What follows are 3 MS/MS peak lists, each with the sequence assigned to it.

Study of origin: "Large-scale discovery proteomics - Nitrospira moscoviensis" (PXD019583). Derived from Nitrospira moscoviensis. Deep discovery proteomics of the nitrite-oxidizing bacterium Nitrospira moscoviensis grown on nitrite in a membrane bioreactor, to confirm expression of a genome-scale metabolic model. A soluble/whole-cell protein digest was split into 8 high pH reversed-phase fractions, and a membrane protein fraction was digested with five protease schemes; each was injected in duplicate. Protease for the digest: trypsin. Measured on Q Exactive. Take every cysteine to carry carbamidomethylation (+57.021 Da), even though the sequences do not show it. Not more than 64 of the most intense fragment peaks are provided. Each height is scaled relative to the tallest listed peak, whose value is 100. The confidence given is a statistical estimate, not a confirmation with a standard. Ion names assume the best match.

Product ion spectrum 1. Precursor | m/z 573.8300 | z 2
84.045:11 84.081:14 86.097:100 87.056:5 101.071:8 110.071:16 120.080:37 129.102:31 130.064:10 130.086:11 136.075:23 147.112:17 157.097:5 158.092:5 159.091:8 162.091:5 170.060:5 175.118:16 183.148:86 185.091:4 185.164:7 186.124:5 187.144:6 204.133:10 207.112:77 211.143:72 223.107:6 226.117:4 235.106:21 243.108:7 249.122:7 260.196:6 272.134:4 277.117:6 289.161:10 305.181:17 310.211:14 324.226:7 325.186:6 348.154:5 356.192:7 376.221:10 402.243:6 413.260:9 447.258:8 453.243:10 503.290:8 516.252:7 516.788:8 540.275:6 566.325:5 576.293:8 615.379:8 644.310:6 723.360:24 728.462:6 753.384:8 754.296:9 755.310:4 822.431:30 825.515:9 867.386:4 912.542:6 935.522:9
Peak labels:
- y1, 147.112
- y2, 204.133
- y3, 305.181
- y4, 376.221
- y5, 447.258
- y6, 576.293
- y7, 723.360
- y8, 822.431
- y9, 935.522
- y10^2, 516.788
- b2, 211.143
- b3, 324.226
- y1-H2O, 129.102
- y1-NH3, 130.086
- y2-H2O, 186.124
- a2, 183.148
- int(FE-CO), 249.122
- int(FE), 277.117
- int(PIV), 310.211
- int(FEA), 348.154
- immonium E-H2O, 84.045
- immonium K-NH3, 84.081
- immonium L/I, 86.097
- immonium F, 120.080
Potential peptides:
- LPIVFEAATGK via the M+1 peak	0.90
Probably mixed in: SFSPINQIIK [z=2] - b2 235.106, y2 260.196, y5 615.379, y6 728.462, y7 825.515, y8 912.542

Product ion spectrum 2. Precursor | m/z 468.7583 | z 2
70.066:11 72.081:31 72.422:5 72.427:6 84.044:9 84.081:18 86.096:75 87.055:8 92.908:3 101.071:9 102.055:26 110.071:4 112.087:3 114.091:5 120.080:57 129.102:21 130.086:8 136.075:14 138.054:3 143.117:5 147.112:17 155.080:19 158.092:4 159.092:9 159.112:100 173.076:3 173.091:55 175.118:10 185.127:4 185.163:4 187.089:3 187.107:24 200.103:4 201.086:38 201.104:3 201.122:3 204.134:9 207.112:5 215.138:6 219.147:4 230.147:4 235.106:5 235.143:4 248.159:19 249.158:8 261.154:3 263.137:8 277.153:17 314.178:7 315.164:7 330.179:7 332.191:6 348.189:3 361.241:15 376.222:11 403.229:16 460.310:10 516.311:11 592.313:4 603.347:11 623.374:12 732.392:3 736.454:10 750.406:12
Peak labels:
- y1, 147.112
- y2, 204.134
- y3, 332.191
- y4, 403.229
- y5, 516.311
- y6, 603.347
- y7, 750.406
- b2, 187.107
- y1-H2O, 129.102
- y1-NH3, 130.086
- y3-NH3, 315.164
- y7-H2O, 732.392
- a2, 159.112
- int(IA), 185.127
- int(AQ), 200.103
- int(SI), 201.122
- int(FS-CO), 207.112
- int(FS), 235.106
- int(FSI-H2O), 330.179
- int(FSI), 348.189
- immonium V, 72.081
- immonium Q-NH3, 84.044
- immonium K-NH3, 84.081
- immonium L/I, 86.096
- immonium Q, 101.071
- immonium F, 120.080
Potential peptides:
- SVFSIAQGK	0.99
Probably mixed in: AEIYVLTK [z=2] - b2 201.086, y2 248.159, y3 361.241, y4 460.310, y5 623.374, y6 736.454

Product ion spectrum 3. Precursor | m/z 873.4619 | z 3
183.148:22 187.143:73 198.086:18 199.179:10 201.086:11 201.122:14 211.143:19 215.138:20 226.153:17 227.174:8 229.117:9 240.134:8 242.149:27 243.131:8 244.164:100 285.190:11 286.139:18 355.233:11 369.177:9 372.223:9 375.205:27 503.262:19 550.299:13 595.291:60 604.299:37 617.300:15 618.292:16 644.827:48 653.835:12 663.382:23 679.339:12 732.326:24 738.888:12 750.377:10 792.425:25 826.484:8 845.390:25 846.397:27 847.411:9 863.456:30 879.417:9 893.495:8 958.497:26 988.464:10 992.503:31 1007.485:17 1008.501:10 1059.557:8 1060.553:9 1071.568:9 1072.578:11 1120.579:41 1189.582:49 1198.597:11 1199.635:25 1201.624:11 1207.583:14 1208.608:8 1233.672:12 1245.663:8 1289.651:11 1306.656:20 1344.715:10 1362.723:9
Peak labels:
- y2, 244.164
- y3, 375.205
- y5, 503.262
- y6, 617.300
- y7, 732.326
- y9, 958.497
- y10, 1071.568
- y12, 1199.635
- b2, 211.143
- b5, 550.299
- b6, 663.382
- b7, 792.425
- b8, 863.456
- b9, 992.503
- b10, 1120.579
- b11, 1207.583
- b12, 1306.656
- y2-H2O, 226.153
- b11-H2O, 1189.582
- b12-NH3, 1289.651
- a2, 183.148
- int(IL-CO), 199.179
- int(EA), 201.086
- int(LD-CO), 201.122
- int(LE-CO), 215.138
- int(IL), 227.174
- int(LD), 229.117
- int(LGA), 242.149
- int(LE), 243.131
- int(LGAI), 355.233
- int(PPQNLE), 679.339
- y10 iso1, 1072.578
Potential peptides:
- LPPQNLEAEQSVLGAILLDNGAMPK	0.98